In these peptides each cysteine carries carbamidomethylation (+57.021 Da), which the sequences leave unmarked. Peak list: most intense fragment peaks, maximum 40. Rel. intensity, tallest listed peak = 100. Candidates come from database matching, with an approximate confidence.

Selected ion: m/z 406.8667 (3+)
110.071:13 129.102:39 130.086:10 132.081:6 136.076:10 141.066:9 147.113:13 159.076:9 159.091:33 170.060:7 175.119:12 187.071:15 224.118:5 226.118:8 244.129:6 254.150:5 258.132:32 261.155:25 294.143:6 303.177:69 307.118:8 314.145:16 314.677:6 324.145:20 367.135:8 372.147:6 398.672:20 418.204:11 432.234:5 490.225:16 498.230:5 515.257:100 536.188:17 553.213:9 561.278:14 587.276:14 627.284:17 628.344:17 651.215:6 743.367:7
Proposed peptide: RFQEAPEEGR, 90%
Modifications: none | Precursor mass error: -0.5 ppm | Explained intensity: 10% | Cleavages seen: 5 of 9 | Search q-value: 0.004 | Measured neutral mass: 1217.578 Da
Explained peaks: y1 = 175.119; y5++ = 294.143; b3 = 432.234; y4 = 490.225; b4 = 561.278; y5 = 587.276

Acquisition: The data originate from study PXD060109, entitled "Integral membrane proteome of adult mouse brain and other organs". Organism: Mus musculus. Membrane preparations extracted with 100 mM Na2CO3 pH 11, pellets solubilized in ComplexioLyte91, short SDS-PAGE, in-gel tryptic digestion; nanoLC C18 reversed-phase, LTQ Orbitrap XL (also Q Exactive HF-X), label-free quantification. Conditions of this sample: genotype: wild type; material: bladder; extract: integral membrane fraction (carbonate-extracted); time: adult. Proteins were digested with trypsin.